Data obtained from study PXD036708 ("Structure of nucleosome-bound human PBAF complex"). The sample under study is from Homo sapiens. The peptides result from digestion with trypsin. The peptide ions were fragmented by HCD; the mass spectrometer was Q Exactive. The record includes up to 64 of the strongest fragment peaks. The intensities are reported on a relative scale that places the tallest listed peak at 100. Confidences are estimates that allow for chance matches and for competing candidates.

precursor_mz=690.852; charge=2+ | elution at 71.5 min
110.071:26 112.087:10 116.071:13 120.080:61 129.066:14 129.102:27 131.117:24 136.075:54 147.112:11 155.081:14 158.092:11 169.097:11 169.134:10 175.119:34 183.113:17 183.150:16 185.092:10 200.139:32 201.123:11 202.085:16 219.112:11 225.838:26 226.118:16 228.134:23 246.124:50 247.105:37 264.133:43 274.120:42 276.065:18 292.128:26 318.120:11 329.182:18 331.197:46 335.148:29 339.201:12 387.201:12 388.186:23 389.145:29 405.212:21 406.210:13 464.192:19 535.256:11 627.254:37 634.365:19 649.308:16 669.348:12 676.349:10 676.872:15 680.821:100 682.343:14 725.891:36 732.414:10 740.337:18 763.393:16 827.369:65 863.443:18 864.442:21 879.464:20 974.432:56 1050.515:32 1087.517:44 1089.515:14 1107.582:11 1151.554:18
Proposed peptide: LC[+57.0215]DLFMVK[+43.0058]PSK - 90%
Mods: carbamidomethylation on C2 and carbamylation on K8
Intensity explained: 24%
Backbone bonds with an ion: 6 of 10
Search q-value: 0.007
From protein: Protein polybromo-1 (PBRM1, Q86U86)
Location: 542-552
Species: Homo sapiens
Ions assigned: immonium F (120.080) | y(1)-H2O+ (129.102) | y(1)+ (147.112) | a(2)+ (246.124) | b(2)+ (274.120) | y(3)+ (331.197) | b(3)+ (389.145) | b(5)+ (649.308) | parent-NH3++ (682.343) | y(6)+ (732.414) | y(7)+ (879.464) | b(8)+ (1050.515) | y(9)+ (1107.582)